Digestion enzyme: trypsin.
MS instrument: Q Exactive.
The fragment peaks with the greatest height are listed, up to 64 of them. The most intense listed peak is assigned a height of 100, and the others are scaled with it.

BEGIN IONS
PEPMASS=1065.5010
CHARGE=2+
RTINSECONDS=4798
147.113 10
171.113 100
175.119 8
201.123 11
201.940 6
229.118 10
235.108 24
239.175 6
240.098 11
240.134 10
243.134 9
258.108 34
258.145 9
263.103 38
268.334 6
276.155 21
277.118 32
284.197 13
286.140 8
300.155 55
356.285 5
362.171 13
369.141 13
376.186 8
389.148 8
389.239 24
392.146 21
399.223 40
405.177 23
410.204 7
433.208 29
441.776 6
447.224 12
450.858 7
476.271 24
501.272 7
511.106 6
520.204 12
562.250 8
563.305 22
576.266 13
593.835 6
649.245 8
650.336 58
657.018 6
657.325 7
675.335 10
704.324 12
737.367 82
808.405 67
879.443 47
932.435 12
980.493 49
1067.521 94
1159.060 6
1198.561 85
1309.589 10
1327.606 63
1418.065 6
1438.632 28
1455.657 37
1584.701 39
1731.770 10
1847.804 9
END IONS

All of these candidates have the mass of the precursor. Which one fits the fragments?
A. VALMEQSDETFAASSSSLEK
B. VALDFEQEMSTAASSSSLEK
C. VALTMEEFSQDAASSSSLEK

B, i.e. VALDFEQEMSTAASSSSLEK. b and y ion matches: 11 for A, 21 for B and 11 for C.

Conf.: 0.99
Ions assigned:
- 147.113: y1
- 276.155: y2
- 389.239: y3
- 476.271: y4
- 563.305: y5
- 650.336: y6
- 737.367: y7
- 808.405: y8
- 879.443: y9
- 980.493: y10
- 1067.521: y11
- 1198.561: y12
- 1327.606: y13
- 1455.657: y14
- 1584.701: y15
- 1731.770: y16
- 171.113: b2
- 284.197: b3
- 399.223: b4
- 675.335: b6
- 932.435: b8
- 258.145: y2-H2O
- 1309.589: y13-H2O
- 1438.632: y14-NH3
- 657.325: b6-H2O
- 201.123: int SL
- 229.118: int LD
- 235.108: int DF-CO
- 240.098: int EQ-H2O
- 243.134: int LE
- 258.108: int EQ
- 263.103: int DF
- 277.118: int FE
- 300.155: int ALD
- 376.186: int LDF
- 389.148: int QEM
- 392.146: int DFE
- 405.177: int FEQ
- 447.224: int ALDF
- 520.204: int DFEQ